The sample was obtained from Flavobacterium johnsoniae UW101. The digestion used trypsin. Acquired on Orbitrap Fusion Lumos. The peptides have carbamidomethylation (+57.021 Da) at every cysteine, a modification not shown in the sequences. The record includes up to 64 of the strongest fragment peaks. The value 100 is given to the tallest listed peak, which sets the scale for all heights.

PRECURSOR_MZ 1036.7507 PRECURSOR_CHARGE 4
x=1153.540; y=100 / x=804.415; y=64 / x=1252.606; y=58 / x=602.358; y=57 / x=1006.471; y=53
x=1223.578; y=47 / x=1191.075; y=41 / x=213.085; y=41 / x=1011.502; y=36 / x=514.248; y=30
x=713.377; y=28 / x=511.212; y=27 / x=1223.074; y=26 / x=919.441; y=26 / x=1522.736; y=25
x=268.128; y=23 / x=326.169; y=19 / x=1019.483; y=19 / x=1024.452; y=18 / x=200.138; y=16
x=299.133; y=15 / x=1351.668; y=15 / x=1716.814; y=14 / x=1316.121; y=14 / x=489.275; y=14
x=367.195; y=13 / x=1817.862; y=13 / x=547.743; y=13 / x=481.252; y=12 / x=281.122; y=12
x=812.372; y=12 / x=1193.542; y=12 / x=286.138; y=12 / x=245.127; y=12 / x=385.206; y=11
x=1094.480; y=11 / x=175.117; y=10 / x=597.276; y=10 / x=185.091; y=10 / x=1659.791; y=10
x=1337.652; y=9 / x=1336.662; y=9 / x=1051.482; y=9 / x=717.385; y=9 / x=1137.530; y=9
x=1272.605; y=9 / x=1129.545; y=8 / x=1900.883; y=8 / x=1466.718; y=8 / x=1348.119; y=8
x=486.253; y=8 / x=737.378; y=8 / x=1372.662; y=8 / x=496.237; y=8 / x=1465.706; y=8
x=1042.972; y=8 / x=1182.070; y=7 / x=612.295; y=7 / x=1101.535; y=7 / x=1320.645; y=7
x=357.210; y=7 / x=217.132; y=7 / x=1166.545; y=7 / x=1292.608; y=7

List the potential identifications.
AKPSTVEPSNPDLLSYPFVHM[Oxidation]TGHGNVVFSDSDISNLR
Confidence in the match: confident, 99%

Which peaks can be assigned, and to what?
175.117: y1, 489.275: y4, 602.358: y5, 717.385: y6, 804.415: y7, 919.441: y8, 1006.471: y9, 1153.540: y10, 1252.606: y11, 1351.668: y12, 1465.706: y13, 1522.736: y14, 1659.791: y15, 1716.814: y16, 1817.862: y17, 1051.482: y19(2+), 1223.074: y22(2+), 1348.119: y24(2+), 200.138: b2, 713.377: b7, 1011.502: b10, 1223.578: b12, 612.295: b12(2+), 1336.662: b13, 1019.483: y19-CH4SO(2+), 1042.972: y19-NH3(2+), 1191.075: y22-CH4SO(2+), 1316.121: y24-CH4SO(2+), 367.195: b4-NH3, 185.091: int(PS), 213.085: int(PD), 217.132: int(PF-CO), 245.127: int(PF), 268.128: int(PST-H2O), 281.122: int(PSN-H2O), 286.138: int(PST), 299.133: int(PSN), 326.169: int(VEP), 385.206: int(PSTV), 481.252: int(PFVH), 511.212: int(PSNPD), 514.248: int(PSTVE), 1466.718: y13 13C